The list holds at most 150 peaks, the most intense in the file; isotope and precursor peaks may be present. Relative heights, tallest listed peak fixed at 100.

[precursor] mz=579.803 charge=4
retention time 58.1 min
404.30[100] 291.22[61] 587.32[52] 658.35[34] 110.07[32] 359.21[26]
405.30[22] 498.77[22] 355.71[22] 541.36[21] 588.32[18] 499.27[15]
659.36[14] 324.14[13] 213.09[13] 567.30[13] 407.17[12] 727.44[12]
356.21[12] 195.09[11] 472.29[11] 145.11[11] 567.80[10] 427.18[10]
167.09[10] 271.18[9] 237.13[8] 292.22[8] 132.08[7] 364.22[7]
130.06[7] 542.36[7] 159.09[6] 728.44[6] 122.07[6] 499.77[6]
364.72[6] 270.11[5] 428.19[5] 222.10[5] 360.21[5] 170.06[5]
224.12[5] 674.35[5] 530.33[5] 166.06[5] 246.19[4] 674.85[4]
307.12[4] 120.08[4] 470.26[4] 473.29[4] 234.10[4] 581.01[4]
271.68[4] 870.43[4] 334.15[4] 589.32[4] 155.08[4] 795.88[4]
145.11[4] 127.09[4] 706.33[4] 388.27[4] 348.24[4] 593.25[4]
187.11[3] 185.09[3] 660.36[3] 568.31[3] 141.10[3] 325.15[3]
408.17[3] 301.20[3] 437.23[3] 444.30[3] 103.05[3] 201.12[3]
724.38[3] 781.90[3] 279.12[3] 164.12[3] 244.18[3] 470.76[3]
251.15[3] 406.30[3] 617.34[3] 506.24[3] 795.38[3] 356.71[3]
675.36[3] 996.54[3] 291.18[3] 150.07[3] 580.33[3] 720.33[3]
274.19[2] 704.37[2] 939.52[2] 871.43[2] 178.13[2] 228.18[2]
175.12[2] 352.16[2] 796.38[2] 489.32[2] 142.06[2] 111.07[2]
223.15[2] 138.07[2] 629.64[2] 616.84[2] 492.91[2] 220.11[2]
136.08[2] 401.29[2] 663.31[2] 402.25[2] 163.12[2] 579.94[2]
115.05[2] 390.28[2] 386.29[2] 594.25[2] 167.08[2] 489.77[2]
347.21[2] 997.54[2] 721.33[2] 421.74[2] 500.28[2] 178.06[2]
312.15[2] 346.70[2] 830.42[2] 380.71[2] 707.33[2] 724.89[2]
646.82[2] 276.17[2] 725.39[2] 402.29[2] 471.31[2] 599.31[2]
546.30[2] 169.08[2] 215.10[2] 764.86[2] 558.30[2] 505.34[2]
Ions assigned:
291.22,y1 +K(itraq4)
404.30,y2 +L
541.36,y3 +H
271.18,y3^2
727.44,y4 +W
364.22,y4^2
421.74,y5^2 +D
939.52,y6 +P
470.26,y6^2
996.54,y7 +G
498.77,y7^2
567.30,y8^2 +H
616.84,y9^2 +V
674.35,y10^2 +D
244.18,b1 +(itraq4)-V
359.21,b2 +D
472.29,b3 +I
587.32,b4 +D
658.35,b5 +A
870.43,b7 +PD
795.38,b14^2
274.19,y1-NH3
386.29,y2-H2O
355.71,y4-NH3^2
489.77,y7-H2O^2
558.30,y8-H2O^2
444.30,a3
127.09,int GP-CO
155.08,int GP
167.09,int HG-CO
185.09,int PD-CO
187.11,int DV-CO
195.09,int HG
213.09,int PD
215.10,int DV
223.15,int HL-CO
237.13,int VH
251.15,int HL
270.11,int GPD
312.15,int PDV
324.14,int WH
352.16,int DVH
407.17,int HGPD
427.18,int PDVD
437.23,int WHL
663.31,int PDVDVH
110.07,H immonium
159.09,W immonium
145.11,tag ion
111.07,H immonium isotope
271.68,y3^2 isotope
292.22,y1 isotope
325.15,int WH isotope
356.21,y4-NH3^2 isotope
356.71,y4-NH3^2 2nd isotope
360.21,b2 isotope
364.72,y4^2 isotope
405.30,y2 isotope
406.30,y2 2nd isotope
408.17,int HGPD isotope
428.19,int PDVD isotope
470.76,y6^2 isotope
473.29,b3 isotope
499.27,y7^2 isotope
499.77,y7^2 2nd isotope
500.28,y7^2 3rd isotope
542.36,y3 isotope
567.80,y8^2 isotope
568.31,y8^2 2nd isotope
588.32,b4 isotope
589.32,b4 2nd isotope
617.34,y9^2 isotope
659.36,b5 isotope
660.36,b5 2nd isotope
674.85,y10^2 isotope
675.36,y10^2 2nd isotope
728.44,y4 isotope
795.88,b14^2 isotope
796.38,b14^2 2nd isotope
871.43,b7 isotope
997.54,y7 isotope
Candidate: (itraq4)-VDIDAPDVDVHGPDWHLK(itraq4) (near certain)
Molecular formula: C99[13C]6H158N26[15N]2O31
Monoisotopic mass: 2315.1790 Da
Intensity explained: 80%
Bond coverage: 16 of 17
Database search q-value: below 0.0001
Source protein: Neuroblast differentiation-associated protein AHNAK (AHNAK, Q09666)
Precursor neutral mass: 2315.183 Da

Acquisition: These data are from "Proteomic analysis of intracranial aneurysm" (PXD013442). Sample origin: Homo sapiens. The sample: material: brain vessel tissue; groups in itraq mix: control and three intracranial aneurysm subgroups (pooled). Digestion of the proteins employed trypsin. The fragmentation method was HCD, and the measurements were made on LTQ Orbitrap.